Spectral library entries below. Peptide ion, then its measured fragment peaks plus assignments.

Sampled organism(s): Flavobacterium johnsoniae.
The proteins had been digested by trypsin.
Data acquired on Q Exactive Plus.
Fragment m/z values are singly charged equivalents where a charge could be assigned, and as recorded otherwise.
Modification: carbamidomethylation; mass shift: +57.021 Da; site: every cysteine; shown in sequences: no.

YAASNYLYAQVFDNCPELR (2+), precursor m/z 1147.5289
159.112, 21
173.128, 20
175.119, 36 [y_1]
202.083, 33 [int(SN)]
207.112, 31 [a_2]
233.129, 58
235.107, 88 [b_2]
261.124, 54
288.204, 76 [y_2]
306.145, 39 [b_3]
347.134, 25 [int(SNY-H2O)]
365.146, 48 [int(SNY)]
389.182, 170
393.175, 17 [b_4]
418.171, 26
436.183, 70 [int(ASNY)]
440.216, 24 [int(YLY)]
472.183, 18
478.230, 22 [int(SNYL)]
488.246, 41
489.206, 35 [b_5-H2O]
490.193, 47 [b_5-NH3]
507.221, 45 [b_5]
514.296, 171 [y_4]
549.270, 18
575.278, 38 [y_9^2]
603.279, 33
606.253, 34
624.283, 29
625.264, 64
635.253, 20
642.284, 26 [a_6]
652.271, 31 [b_6-H2O]
653.261, 82 [b_6-NH3]
670.283, 57 [b_6]
674.330, 79 [y_5]
695.310, 32
712.329, 18
738.344, 65
748.334, 37
766.344, 88 [b_7-NH3]
783.367, 49 [b_7]
788.369, 308 [y_6]
903.402, 175 [y_7]
929.397, 30 [b_8-NH3]
1050.470, 493 [y_8]
1149.533, 378 [y_9]
1154.540, 22
1244.578, 28 [b_11]
1259.595, 31 [y_10-H2O]
1260.585, 117 [y_10-NH3]
1277.600, 338 [y_10]
1279.584, 26
1313.589, 19
1331.603, 26 [y_11-NH3]
1348.631, 851 [y_11]
1494.660, 43 [y_12-NH3]
1511.696, 999 [y_12]
1624.782, 433 [y_13]
1626.774, 57
1787.855, 77 [y_14]
1788.832, 43
1901.862, 67 [y_15]
1989.904, 21
Estimated confidence: almost certain, 99%

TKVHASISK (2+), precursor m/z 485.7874
70.066, 33
70.536, 21
70.749, 57
74.061, 78 [a_1]
84.045, 42
84.081, 222 [immonium K-NH3]
86.097, 91 [immonium L/I]
101.072, 23
110.071, 38 [immonium H]
129.102, 999 [y_1-H2O]
130.086, 98 [y_1-NH3]
133.043, 21
136.076, 57
147.113, 207 [y_1]
185.091, 23
186.122, 34
209.103, 38 [int(HA)]
212.140, 70 [b_2-H2O]
214.154, 103
216.133, 38 [y_2-H2O]
218.148, 24
230.150, 162 [b_2]
234.145, 191 [y_2]
237.134, 42 [int(VH)]
253.423, 21
256.164, 43
278.151, 23
296.993, 28
308.170, 49 [int(VHA)]
311.207, 70 [b_3-H2O]
312.676, 24 [b_6^2]
315.002, 67
321.684, 42 [y_6^2]
329.218, 118 [b_3]
347.631, 68
350.947, 65
371.217, 44 [y_7^2]
388.965, 29
390.979, 52
391.921, 23
411.644, 26
420.159, 43
429.163, 84
429.724, 28
434.260, 95 [y_4]
476.784, 60 [p-H2O^2]
490.276, 47
505.295, 175 [y_5]
508.284, 26
537.313, 33 [b_5]
624.344, 56 [b_6]
642.358, 386 [y_6]
731.357, 59
741.425, 441 [y_7]
970.564, 524 [p]
Estimated confidence: almost certain, 99%